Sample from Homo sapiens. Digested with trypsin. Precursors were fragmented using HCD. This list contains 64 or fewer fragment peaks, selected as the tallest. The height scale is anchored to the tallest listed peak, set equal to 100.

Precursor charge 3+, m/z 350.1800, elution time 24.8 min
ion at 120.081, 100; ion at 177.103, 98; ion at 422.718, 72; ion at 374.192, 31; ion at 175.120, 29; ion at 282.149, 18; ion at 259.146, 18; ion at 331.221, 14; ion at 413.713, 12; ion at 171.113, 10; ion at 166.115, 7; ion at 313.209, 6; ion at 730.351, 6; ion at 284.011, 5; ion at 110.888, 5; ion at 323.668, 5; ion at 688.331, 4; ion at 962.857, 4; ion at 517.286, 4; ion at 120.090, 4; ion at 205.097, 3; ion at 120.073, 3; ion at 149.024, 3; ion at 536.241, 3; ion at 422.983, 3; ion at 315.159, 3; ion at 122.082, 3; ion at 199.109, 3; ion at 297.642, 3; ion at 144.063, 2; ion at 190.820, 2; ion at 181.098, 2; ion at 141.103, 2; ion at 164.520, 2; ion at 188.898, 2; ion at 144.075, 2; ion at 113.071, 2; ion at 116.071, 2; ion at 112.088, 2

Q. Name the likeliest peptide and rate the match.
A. GFPTEGERR
Reliability: 0.99
Competing matches: none close

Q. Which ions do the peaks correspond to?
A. 175.12: y1 | 331.22: y2 | 166.12: y2++ | 517.29: y4 | 259.15: y4++ | 323.67: y5++ | 374.19: y6++ | 422.72: y7++ | 282.15: y7+++ | 205.10: b2 | 313.21: y2-H2O | 315.16: y5-NH3++ | 730.35: y6-NH3 | 413.71: y7-H2O++ | 177.10: a2 | 171.11: internal-PT-CO | 181.10: internal-PT-H2O | 199.11: internal-PT | 112.09: imm(R-NH3) | 120.08: imm(F)